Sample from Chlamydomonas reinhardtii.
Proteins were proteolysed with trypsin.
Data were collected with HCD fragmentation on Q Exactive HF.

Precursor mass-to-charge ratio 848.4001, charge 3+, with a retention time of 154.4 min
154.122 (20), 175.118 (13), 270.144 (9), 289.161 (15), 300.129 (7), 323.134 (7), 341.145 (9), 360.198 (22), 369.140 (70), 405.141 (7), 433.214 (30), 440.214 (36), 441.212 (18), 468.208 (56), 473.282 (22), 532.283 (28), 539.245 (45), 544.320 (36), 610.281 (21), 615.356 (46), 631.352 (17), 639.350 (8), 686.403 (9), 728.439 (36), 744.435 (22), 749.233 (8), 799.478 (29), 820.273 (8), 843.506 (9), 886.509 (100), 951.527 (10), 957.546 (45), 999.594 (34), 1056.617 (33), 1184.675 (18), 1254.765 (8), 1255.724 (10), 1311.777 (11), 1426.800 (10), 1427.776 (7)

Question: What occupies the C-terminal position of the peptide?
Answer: R, that is, arginine.

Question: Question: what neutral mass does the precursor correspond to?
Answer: Take the m/z, subtract 1.00728, multiply what remains by 3, and you get 2542.178 Da.

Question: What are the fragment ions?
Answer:
- 175.12: y1
- 289.16: y2
- 360.20: y3
- 473.28: y4
- 544.32: y5
- 615.36: y6
- 728.44: y7
- 799.48: y8
- 886.51: y9
- 999.59: y10
- 1184.68: y12
- 369.14: b4-NH3
- 468.21: b5-NH3
- 539.25: b6-NH3
- 610.28: b7-NH3

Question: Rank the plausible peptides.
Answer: QAADVAAMDADGGDAGQISALAALANR
Probability: 90%

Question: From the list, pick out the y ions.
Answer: y1, y2, y3, y4, y5, y6, y7, y8, y9, y10 and y12.

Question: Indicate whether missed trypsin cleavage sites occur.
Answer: Missed sites: 0.

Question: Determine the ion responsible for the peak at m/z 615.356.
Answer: The m/z 615.356 peak is y6, meaning the last 6 residues (AALANR), charge 1+.